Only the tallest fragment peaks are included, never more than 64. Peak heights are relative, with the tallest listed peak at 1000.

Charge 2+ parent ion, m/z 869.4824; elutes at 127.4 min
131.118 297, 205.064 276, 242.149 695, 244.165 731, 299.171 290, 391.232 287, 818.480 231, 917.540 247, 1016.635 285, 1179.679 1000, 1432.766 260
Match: LQGM(ox)IYVVSQVLFPK (confidence 99%)
Modified residues: oxidation on M4 | Elemental formula: C82H132N18O21S | Theoretical neutral mass: 1736.9535 Da | Mass error: -1.9 ppm | Explained intensity: 82% | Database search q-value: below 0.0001 | Observed mass: 1736.950 Da | Order not fixed by the main ion series: L1-Q2, M4-I5, Y6-V7, S9-L12, P14-K15
Matched peaks:
- 1179.679: y10
- 244.165: y2
- 242.149: b2
- 299.171: b3
- 391.232: y3
- 205.064: internal GM(ox)
- 917.540: y8
- 818.480: y7

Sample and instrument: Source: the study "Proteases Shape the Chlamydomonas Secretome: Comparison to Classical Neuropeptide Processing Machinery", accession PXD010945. The sample material stems from Chlamydomonas reinhardtii. Sample details: material: soluble secretome of mating gametes; extract: SDS-PAGE gel slice, tryptic digest. The peptides come from proteins digested with trypsin. These spectra were measured on Orbitrap Fusion.